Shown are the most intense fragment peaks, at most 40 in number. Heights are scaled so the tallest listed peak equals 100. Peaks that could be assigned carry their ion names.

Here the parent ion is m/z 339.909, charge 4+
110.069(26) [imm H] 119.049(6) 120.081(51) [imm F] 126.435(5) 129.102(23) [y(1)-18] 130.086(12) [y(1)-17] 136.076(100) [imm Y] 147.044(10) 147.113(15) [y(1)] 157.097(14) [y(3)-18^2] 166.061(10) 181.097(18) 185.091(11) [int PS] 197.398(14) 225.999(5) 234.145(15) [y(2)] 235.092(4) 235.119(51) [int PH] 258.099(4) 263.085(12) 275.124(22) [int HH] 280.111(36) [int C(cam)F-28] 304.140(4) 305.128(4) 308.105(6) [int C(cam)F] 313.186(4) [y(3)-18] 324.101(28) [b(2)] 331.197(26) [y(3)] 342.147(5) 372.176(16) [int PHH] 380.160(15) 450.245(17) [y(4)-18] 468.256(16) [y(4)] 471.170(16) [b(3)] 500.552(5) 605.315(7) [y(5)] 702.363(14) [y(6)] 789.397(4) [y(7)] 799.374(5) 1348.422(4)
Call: YC(cam)FPSPHHPSK
Certainty: 0.99
Mods: carbamidomethylation on C2
Elemental formula: C62H85N17O16S
Calculated monoisotopic mass: 1355.6081 Da
Explained intensity: 80%
Measured neutral mass: 1355.607 Da
Order not fixed by the main ion series: Y1-C2

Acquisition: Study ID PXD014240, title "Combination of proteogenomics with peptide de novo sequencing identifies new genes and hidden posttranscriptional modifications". Species: Sordaria macrospora. The sample: strain: R19027 (wild type); genotype: wild type; genome: PRJNA391581; material: mycelium; time: 7 days; medium: BMM liquid medium; method: trypsin digestion, pH 8. Proteins were proteolysed with trypsin.